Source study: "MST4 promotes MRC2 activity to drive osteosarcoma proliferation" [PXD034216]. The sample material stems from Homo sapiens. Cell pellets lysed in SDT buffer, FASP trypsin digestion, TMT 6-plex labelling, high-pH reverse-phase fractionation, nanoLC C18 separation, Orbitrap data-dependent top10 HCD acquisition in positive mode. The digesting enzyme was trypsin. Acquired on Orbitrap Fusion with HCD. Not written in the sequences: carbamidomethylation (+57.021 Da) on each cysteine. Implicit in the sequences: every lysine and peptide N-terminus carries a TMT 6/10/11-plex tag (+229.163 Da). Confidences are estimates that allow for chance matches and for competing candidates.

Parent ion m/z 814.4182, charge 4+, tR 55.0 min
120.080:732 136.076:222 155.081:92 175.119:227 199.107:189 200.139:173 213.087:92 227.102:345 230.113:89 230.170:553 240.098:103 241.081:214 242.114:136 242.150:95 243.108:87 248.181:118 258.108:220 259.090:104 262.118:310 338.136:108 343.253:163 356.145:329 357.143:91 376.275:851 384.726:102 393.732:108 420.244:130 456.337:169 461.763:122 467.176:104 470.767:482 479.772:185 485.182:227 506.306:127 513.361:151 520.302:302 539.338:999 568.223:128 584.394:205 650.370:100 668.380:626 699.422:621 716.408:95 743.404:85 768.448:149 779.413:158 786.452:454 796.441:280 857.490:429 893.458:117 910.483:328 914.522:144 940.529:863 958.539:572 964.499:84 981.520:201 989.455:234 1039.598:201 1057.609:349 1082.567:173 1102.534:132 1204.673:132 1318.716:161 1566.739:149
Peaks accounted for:
ion	m/z
y1 +K	376.28
y2 +Y	539.34
y3 +E	668.38
y4 +Q	796.44
y5 +N	910.48
y6 +A	981.52
y7 +T	1082.57
y11	1566.74
b1 +L	343.25
b2 +L	456.34
b3 +G	513.36
b4 +A	584.39
b5 +D	699.42
b6 +S	786.45
b7 +A	857.49
b8 +T	958.54
b9 +V	1057.61
b10 +F	1204.67
b11 +N	1318.72
y3-H2O	650.37
y4-NH3	779.41
y5-NH3	893.46
y6-NH3	964.50
b6-H2O	768.45
b8-H2O	940.53
b9-H2O	1039.60
int. EP-CO	199.11
int. EP	227.10
int. QE-CO	230.11
int. QE-H2O	240.10
int. EE-H2O	241.08
int. IQ	242.15
int. NQ	243.11
int. QE	258.11
int. EE	259.09
int. FN	262.12
int. EPE-H2O	338.14
int. EPE	356.15
imm(F)	120.08
imm(Y)	136.08
tag ion	230.17
Suggested sequence: LLGADSATVFNIQEPEEETANQEYK
Match probability: 99%
Alternatives: nothing close
Theoretical neutral mass: 3253.6396 Da
Cleavages seen: 19 of 24
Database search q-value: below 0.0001
Protein: Palladin (PALLD, Q8WX93)
Position in protein: 936-960
Residues the ladder does not order: I12-E14, P15-E18